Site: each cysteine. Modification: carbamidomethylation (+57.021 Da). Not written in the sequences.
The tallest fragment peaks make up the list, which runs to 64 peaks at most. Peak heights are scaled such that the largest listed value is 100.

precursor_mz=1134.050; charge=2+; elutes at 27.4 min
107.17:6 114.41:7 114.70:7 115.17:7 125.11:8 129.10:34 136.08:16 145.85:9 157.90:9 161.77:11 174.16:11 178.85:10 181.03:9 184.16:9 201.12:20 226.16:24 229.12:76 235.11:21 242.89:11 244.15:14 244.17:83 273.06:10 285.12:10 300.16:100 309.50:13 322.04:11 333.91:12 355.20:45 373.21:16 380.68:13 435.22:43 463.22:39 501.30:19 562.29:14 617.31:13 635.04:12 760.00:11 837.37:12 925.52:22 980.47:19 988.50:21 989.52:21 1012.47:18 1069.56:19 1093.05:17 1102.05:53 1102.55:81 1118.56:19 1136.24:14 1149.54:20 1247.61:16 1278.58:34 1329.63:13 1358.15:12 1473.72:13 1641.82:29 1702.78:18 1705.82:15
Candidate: VEAYVDNTKEEPM(ox)MLKEPK [possible, 55%] / VEAYVDNTKEEPMM(ox)LKEPK [possible, 45%]
Same sequence; the site is what is uncertain.
Peak identities (best match): y2 +PK (244.17), y3 +E (373.21), y4 +K (501.30), y8 (989.52), y9 +E (1118.56), y10 +E (1247.61), y14 (1705.82), b2 +VE (229.12), b3 +A (300.16), b4 +Y (463.22), b5 +V (562.29), b10 (1149.54), b11 +E (1278.58), b17++ (1012.47), y1-H2O (129.10), y2-H2O (226.16), y3-H2O (355.20), y8-CH4SO (925.52), y14-CH4SO (1641.82), a2 (201.12), a4 (435.22), p-CH4SO++ (1102.05), internal AY (235.11), internal PM(ox)MLK (617.31), imm. Y (136.08), p-CH4SO++ isotope (1102.55)

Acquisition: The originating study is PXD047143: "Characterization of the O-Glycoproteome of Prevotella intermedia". Organism(s): Prevotella intermedia ATCC 25611 = DSM 20706. Recorded for this sample: strain: ATCC 25611. Digestion of the proteins employed trypsin. Mass spectrometer used: Orbitrap Fusion Lumos.